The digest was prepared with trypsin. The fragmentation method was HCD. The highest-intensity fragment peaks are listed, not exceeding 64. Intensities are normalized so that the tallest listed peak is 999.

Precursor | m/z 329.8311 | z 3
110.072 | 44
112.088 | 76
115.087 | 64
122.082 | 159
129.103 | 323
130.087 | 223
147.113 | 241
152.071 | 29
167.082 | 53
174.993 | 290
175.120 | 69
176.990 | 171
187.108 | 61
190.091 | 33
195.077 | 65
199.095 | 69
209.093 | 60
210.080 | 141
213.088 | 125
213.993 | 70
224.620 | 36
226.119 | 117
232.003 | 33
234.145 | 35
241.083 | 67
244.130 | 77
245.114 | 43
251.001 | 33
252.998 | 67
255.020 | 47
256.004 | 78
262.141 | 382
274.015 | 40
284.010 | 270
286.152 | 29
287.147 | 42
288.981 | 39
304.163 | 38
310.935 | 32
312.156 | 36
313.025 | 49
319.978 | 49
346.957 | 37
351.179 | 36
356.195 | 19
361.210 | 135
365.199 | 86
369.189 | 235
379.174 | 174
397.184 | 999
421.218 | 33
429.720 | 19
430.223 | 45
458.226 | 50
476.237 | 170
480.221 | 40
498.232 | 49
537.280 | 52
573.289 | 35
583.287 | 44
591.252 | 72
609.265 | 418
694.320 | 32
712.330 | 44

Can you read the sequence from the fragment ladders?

The neutral mass is 986.471 Da for the 3+ precursor at m/z 329.8311.

y fragments, read from the C-terminus, starting with one water and one proton (19.018):
y1 147.113: +128.095 = K
y2 262.141: +115.028 = D
y3 361.210: +99.069 = V
y4 476.237: +115.027 = D
y5 573.289: +97.052 = P
From the final y ion to the whole peptide (MH+): 414.19 = residues left unassigned

So far the sequence reads (414.19 Da)PDVDK, with masses in place of the unread parts.

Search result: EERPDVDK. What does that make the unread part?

414.19 = EER (calculated 414.186)
Its calculated mass is 986.467 Da, and the precursor gives 986.471.

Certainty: confident
Peak annotations:
112.088,imm(R-NH3)
129.103,y1-H2O
130.087,y1-NH3
147.113,y1
199.095,b3-H2O^2+
213.088,int(PD)
241.083,b2-H2O
244.130,y2-H2O
245.114,y2-NH3
262.141,y2
286.152,int(ER)
287.147,y5^2+
312.156,int(PDV)
356.195,y6-H2O^2+
361.210,y3
365.199,y6^2+
369.189,int(RPD)
397.184,b3-H2O
429.720,y7^2+
458.226,y4-H2O
476.237,y4
498.232,int(ERPD)
573.289,y5
609.265,b5-H2O